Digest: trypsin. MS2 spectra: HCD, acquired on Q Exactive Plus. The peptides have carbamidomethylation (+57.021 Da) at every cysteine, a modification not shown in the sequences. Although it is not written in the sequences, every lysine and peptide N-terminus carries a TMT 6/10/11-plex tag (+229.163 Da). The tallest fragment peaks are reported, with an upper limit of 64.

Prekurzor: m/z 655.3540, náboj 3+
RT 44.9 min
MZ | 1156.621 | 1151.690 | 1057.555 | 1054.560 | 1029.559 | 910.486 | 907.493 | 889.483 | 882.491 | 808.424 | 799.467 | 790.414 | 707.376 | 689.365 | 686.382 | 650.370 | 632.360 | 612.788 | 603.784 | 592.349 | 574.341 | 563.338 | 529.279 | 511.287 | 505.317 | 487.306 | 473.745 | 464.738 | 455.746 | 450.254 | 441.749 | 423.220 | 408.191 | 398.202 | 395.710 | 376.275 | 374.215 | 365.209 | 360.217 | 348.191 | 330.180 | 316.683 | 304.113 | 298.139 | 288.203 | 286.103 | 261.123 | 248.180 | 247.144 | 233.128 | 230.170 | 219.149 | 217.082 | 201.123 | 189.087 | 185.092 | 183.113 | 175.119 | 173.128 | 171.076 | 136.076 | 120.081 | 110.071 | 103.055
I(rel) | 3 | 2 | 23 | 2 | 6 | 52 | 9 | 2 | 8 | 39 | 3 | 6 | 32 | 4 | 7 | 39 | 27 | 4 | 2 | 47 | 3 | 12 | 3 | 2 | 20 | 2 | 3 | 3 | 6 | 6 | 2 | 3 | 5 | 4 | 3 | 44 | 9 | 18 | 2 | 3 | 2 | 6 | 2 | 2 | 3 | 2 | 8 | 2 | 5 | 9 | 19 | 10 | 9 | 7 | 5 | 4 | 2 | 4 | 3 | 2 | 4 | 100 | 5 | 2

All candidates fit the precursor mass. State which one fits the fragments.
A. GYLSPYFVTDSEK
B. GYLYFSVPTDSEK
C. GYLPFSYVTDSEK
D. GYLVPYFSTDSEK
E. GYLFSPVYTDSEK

Option A, GYLSPYFVTDSEK. Matched b and y ions: 13 for A, 8 for B, 10 for C, 8 for D and 8 for E.

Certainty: 0.99
Fragment assignments:
376.28	y1
505.32	y2
592.35	y3
707.38	y4
808.42	y5
907.49	y6
1054.56	y7
450.25	b2
563.34	b3
650.37	b4
910.49	b6
1057.56	b7
1156.62	b8
487.31	y2-H2O
574.34	y3-H2O
689.37	y4-H2O
790.41	y5-H2O
395.71	y5-H2O^2+
889.48	y6-H2O
632.36	b4-H2O
882.49	a6
1029.56	a7
173.13	int. LS-CO
183.11	int. LS-H2O
185.09	int. SP
189.09	int. TD-CO
201.12	int. LS
217.08	int. TD
219.15	int. FV-CO
233.13	int. PY-CO
247.14	int. FV
261.12	int. PY
286.10	int. TDS-H2O
304.11	int. TDS
330.18	int. FVT-H2O
348.19	int. FVT
408.19	int. PYF
120.08	imm F
136.08	imm Y
230.17	cleaved tag